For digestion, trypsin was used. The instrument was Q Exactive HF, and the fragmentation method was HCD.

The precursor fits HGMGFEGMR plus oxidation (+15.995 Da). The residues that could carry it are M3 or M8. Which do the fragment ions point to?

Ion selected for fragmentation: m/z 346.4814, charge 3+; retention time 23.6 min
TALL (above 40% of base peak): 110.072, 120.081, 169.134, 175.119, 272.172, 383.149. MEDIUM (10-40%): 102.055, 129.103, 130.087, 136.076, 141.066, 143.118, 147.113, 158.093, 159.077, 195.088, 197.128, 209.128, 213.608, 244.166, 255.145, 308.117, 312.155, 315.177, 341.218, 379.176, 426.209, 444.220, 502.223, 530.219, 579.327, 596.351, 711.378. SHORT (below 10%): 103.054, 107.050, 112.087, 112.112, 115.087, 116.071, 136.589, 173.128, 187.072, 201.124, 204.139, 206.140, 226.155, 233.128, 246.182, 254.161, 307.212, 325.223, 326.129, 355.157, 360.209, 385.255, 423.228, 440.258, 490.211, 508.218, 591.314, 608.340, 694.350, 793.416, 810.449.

The location is M8: HGMGFEGM[Oxidation]R. y3+ at 379.176, b4+ at 383.149 and b5+ at 530.219 can be explained by M8 but not by M3.

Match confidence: near certain
Peak assignments:
y1+ +R: 175.119
y3+ +GM[Oxidation]: 379.176
y4+ +E: 508.218
b2+ +HG: 195.088
b3+ +M: 326.129
b4+ +G: 383.149
b5+ +F: 530.219
y1-NH3+: 158.093
y3-CH4SO+: 315.177
y4-CH4SO+: 444.220
y4-H2O+: 490.211
b3-H2O+: 308.117
a4+: 355.157
a5+: 502.223
imm(E): 102.055
imm(H): 110.072
imm(R-NH3): 112.087
imm(F): 120.081